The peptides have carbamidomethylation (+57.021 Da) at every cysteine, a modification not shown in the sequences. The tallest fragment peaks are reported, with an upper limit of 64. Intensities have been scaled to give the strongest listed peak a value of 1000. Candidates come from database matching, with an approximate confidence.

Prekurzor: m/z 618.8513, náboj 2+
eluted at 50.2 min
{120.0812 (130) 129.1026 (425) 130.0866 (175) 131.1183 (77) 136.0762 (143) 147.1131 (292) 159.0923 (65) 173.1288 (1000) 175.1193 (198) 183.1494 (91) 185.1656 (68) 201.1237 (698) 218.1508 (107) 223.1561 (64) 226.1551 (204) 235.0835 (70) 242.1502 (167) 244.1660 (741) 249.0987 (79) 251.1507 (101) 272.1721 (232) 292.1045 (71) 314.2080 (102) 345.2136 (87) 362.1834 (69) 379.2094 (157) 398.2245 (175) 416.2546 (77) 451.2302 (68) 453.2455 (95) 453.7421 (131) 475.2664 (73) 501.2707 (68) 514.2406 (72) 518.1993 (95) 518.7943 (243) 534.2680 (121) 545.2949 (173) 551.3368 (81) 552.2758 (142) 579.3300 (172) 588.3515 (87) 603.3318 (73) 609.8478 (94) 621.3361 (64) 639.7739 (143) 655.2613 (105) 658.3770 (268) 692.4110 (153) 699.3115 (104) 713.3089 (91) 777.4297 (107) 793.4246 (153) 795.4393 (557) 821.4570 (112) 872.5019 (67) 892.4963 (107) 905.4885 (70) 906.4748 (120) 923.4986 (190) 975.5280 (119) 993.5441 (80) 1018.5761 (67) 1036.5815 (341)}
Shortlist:
* TVLQHIEATPK (99%)
Modified residues: none | Theoretical neutral mass: 1235.6874 Da | Backbone bonds with an ion: 9 of 10 | Source protein: GREB1-like protein (GREB1L, Q9C091) | Protein positions: 1650-1660 | Species: Homo sapiens
Peak labels: {"129.1026": "y1-H2O", "130.0866": "y1-NH3", "147.1131": "y1", "173.1288": "a2", "201.1237": "b2", "223.1561": "internal HI-CO", "226.1551": "y2-H2O", "242.1502": "internal LQ", "244.1660": "y2", "251.1507": "internal HI", "314.2080": "b3", "345.2136": "y3", "379.2094": "internal LQH", "398.2245": "y7(2+)", "416.2546": "y4", "451.2302": "internal HIEA", "453.2455": "y8-H2O(2+)", "453.7421": "y8-NH3(2+)", "518.7943": "y9(2+)", "545.2949": "y5", "579.3300": "b5", "609.8478": "precursor-H2O(2+)", "658.3770": "y6", "692.4110": "b6", "777.4297": "y7-H2O", "795.4393": "y7", "821.4570": "b7", "892.4963": "b8", "905.4885": "y8-H2O", "906.4748": "y8-NH3", "923.4986": "y8", "975.5280": "b9-H2O", "993.5441": "b9", "1018.5761": "y9-H2O", "1036.5815": "y9"}

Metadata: The sample originates from Homo sapiens. Proteins were subjected to digestion with trypsin. The spectra were recorded with HCD fragmentation.